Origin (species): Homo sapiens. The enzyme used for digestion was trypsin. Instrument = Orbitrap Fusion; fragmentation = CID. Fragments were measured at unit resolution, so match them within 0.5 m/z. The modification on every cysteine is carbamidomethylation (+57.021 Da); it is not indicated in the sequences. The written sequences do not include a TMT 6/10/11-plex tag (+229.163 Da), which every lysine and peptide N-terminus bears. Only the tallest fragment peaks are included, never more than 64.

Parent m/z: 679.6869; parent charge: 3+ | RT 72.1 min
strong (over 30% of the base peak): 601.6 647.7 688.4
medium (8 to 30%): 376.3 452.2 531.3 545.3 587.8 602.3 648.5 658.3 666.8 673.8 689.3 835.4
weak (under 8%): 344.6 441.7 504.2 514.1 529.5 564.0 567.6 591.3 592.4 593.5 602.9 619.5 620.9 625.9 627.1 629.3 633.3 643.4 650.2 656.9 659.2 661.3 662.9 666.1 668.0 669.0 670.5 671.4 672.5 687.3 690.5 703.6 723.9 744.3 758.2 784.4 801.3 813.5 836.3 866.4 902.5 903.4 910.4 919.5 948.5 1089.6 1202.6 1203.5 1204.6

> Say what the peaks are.
376.3: y1; 504.2: y2; 591.3: y3; 688.4: y4; 835.4: y5; 948.5: y6; 629.3: b3; 903.4: b5; 452.2: b5^2; 1089.6: b6; 545.3: b6^2; 1202.6: b7; 601.6: b7^2; 723.9: b9^2; 673.8: precursor-H2O^3; 689.3: y4 M+1; 836.3: y5 M+1; 1203.5: b7 M+1

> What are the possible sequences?
1. VYHCNWLM[Oxidation]PSQK - 0.99

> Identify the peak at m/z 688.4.
m/z 688.4 corresponds to y4, i.e. the last 4 residues (PSQK), charge 1+.

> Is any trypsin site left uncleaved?
There are none.

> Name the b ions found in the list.
b3, b5, b6, b7 and b9.